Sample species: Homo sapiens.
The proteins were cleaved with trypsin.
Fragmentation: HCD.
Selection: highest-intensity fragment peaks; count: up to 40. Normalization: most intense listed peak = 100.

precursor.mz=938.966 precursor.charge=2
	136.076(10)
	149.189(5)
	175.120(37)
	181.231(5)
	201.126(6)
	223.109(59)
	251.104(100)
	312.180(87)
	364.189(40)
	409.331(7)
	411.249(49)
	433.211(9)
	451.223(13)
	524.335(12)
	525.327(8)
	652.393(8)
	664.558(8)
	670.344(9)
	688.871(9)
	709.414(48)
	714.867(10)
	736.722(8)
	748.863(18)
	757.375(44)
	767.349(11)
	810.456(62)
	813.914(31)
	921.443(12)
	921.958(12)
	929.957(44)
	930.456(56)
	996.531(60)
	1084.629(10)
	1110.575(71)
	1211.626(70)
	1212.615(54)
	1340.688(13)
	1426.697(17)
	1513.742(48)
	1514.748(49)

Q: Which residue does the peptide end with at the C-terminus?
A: R = arginine.

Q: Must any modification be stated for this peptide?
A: Nope.

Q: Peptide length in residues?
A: It contains 17 residues.

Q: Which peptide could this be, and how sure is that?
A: SYISSQTNGETGQLVHR (firm)

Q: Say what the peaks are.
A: 136.076 immonium Y | 175.120 y1 | 201.126 IS internal | 223.109 a2 | 251.104 b2 | 312.180 y2 | 364.189 b3 | 411.249 y3 | 433.211 b4-H2O | 451.223 b4 | 524.335 y4 | 652.393 y5 | 670.344 y12++ | 709.414 y6 | 748.863 y14-NH3++ | 757.375 y14++ | 810.456 y7 | 813.914 y15++ | 929.957 precursor-H2O++ | 930.456 precursor-NH3++ | 996.531 y9 | 1110.575 y10 | 1211.626 y11 | 1426.697 y13 | 1513.742 y14 | 1514.748 y14 M+1

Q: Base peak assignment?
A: m/z 251.104 represents b2, namely the first 2 residues (SY), charge 1+.

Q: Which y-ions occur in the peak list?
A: y1, y2, y3, y4, y5, y6, y7, y9, y10, y11, y12, y13, y14 and y15.

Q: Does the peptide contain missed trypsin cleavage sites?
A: The peptide contains none.